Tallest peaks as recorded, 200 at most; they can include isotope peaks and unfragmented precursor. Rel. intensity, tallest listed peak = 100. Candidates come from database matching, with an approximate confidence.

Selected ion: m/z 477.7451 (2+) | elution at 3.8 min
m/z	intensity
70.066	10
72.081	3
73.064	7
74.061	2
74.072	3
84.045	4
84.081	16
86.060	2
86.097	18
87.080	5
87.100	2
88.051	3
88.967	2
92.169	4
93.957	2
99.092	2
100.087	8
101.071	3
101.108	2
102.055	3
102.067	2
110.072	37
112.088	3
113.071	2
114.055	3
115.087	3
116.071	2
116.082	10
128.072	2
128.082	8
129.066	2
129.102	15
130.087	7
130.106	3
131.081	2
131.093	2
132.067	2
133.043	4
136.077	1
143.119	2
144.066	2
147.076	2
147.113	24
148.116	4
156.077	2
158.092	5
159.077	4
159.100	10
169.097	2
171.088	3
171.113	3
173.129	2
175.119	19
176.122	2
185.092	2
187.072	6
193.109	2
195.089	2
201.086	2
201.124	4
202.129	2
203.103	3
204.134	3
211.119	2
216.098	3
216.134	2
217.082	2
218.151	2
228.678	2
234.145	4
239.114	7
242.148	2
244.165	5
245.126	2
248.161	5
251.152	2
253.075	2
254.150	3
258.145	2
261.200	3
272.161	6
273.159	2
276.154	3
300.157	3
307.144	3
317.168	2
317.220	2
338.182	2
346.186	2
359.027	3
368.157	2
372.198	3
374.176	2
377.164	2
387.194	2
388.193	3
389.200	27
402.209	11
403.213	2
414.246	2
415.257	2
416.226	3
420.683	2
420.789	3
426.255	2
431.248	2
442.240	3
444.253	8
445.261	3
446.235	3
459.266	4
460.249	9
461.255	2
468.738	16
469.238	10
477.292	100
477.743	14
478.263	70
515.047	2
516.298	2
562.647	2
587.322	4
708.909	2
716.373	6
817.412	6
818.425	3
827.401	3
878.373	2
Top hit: HTEAAAAQR
Conf.: fairly high
PTMs: none
Error: +8.1 ppm
Bond coverage: 5 of 8
Taxon: Mus musculus
Order not fixed by the main ion series: A5-Q8
Fragment annotation:
74.06,imm(T)
84.05,imm(E-H2O)
101.07,imm(Q)
102.06,imm(E)
110.07,imm(H)
112.09,imm(R-NH3)
158.09,y1-NH3
175.12,y1
176.12,y1 iso1
211.12,a2
239.11,b2
368.16,b3
468.74,p-H2O(2+)
469.24,p-H2O(2+) iso1
477.74,p(2+)
516.30,y5
587.32,y6
716.37,y7
817.41,y8

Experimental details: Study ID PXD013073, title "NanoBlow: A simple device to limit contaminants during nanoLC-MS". Taxonomy: Mus musculus. Sample details: material: brain tryptic digest; dose: 100 ng peptide injected. Proteins were subjected to digestion with trypsin. Acquisition details: instrument Q Exactive, fragmentation HCD.